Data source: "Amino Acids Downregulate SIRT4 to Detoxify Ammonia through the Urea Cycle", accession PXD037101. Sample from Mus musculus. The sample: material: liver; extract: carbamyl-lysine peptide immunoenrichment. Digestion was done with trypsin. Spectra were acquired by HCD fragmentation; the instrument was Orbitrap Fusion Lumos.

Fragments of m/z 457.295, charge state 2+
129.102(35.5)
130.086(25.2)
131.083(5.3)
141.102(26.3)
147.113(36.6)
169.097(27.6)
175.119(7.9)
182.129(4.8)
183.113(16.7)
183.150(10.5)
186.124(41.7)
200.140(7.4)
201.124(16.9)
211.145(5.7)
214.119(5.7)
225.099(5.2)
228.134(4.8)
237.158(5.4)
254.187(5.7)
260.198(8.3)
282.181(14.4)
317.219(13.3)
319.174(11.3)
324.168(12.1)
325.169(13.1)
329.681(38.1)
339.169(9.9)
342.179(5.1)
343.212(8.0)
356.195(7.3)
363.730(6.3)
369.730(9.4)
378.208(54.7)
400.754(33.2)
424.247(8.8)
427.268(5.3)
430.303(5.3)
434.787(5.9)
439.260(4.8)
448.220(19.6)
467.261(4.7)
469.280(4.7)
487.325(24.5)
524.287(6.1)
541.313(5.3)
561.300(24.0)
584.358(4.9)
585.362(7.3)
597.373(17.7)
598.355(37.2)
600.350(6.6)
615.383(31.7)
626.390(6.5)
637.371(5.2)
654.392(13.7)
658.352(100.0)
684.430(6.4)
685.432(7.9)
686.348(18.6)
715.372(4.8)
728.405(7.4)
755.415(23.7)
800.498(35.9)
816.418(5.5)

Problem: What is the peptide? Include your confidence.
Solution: {"IK(+57.02)QGLGLK": "90%"}

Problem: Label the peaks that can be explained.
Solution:
- 147.113: y1
- 260.198: y2
- 317.219: y3
- 430.303: y4
- 487.325: y5
- 615.383: y6
- 800.498: y7
- 400.754: y7++
- 427.268: b3
- 597.373: b5
- 654.392: b6
- 129.102: y1-H2O
- 130.086: y1-NH3
- 598.355: y6-NH3
- 282.181: b2-NH3
- 467.261: b4-NH3
- 637.371: b6-NH3
- 228.134: int(GLG)
- 356.195: int(QGLG)